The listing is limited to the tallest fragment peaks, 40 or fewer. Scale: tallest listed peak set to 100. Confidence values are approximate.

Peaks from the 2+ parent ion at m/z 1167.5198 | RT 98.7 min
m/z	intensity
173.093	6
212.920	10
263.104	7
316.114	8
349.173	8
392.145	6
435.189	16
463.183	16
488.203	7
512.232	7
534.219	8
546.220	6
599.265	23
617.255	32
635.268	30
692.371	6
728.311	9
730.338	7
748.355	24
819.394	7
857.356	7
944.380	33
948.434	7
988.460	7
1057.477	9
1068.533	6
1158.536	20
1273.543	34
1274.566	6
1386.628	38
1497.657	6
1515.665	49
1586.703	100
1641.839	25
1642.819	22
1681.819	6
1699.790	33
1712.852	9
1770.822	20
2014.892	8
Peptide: TAFDEAIAELDTLSEESYKDS (strong, 90%)
Calculated mass: 2333.0434 Da
Precursor error: -7.9 ppm
Bonds covered: 17 of 20
Source protein: 14-3-3 protein zeta/delta (YWHAZ, P63104)
Protein positions: 194-214
Organism: Homo sapiens
Measured neutral mass: 2333.025 Da
Labelled peaks: b2 at 173.093, FD internal at 263.104, DEA internal at 316.114, y3 at 349.173, FDE internal at 392.145, b4 at 435.189, AFDE internal at 463.183, y4 at 512.232, b5-H2O at 546.220, y5 at 599.265, b6-H2O at 617.255, b6 at 635.268, y6 at 728.311, b7-H2O at 730.338, b7 at 748.355, b8 at 819.394, y7 at 857.356, y8 at 944.380, b9 at 948.434, y9 at 1057.477, y10 at 1158.536, y11 at 1273.543, y12 at 1386.628, y13-H2O at 1497.657, y13 at 1515.665, y14 at 1586.703, y15 at 1699.790, y16 at 1770.822, y18 at 2014.892

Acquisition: The sample derives from Homo sapiens. Conditions of this sample: material: lung tissue; clinical group: lung adenocarcinoma tumor; method: nanoLC-MS/MS, Q Exactive Plus, data-dependent, label-free. Fragmentation by HCD.